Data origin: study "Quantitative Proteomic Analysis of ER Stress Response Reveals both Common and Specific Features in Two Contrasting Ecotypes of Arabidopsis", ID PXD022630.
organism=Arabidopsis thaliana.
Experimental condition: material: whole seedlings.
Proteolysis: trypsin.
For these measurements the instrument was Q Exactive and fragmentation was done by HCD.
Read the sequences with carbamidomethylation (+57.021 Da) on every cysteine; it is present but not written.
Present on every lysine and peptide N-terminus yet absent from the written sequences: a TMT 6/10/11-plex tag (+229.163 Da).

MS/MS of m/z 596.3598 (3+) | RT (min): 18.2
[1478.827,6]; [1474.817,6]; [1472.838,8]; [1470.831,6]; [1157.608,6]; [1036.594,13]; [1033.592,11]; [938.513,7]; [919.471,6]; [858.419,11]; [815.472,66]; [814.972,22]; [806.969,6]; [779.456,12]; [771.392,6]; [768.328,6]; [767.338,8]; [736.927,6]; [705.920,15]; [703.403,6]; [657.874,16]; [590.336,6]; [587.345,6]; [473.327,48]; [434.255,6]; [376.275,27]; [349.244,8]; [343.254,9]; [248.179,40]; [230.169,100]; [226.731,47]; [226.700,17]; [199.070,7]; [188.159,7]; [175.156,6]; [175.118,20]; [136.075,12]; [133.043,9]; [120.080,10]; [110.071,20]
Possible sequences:
* FGSYSSVKPK, 99%
Mods: only the fixed ones
Chemical formula: C75[13C]12H138N15[15N]3O21
Precursor mass error: -1.2 ppm
Bonds covered: 6 of 9
Order taken from the database: S3-S5, V7-K8
What each peak is:
[1478.827,6] "unassigned"; [1474.817,6] "unassigned"; [1472.838,8] "unassigned"; [1470.831,6] "unassigned"; [1157.608,6] "unassigned"; [1036.594,13] "unassigned"; [1033.592,11] "unassigned"; [938.513,7] "unassigned"; [919.471,6] "unassigned"; [858.419,11] "b6+"; [815.472,66] "unassigned"; [814.972,22] "unassigned"; [806.969,6] "unassigned"; [779.456,12] "unassigned"; [771.392,6] "b5+"; [768.328,6] "unassigned"; [767.338,8] "unassigned"; [736.927,6] "unassigned"; [705.920,15] "y9++"; [703.403,6] "unassigned"; [657.874,16] "b8++"; [590.336,6] "unassigned"; [587.345,6] "unassigned"; [473.327,48] "y2+"; [434.255,6] "b2+"; [376.275,27] "y1+"; [349.244,8] "a1+"; [343.254,9] "unassigned"; [248.179,40] "unassigned"; [230.169,100] "intact tag"; [226.731,47] "unassigned"; [226.700,17] "unassigned"; [199.070,7] "unassigned"; [188.159,7] "unassigned"; [175.156,6] "unassigned"; [175.118,20] "unassigned"; [136.075,12] "imm(Y)"; [133.043,9] "unassigned"; [120.080,10] "imm(F)"; [110.071,20] "unassigned"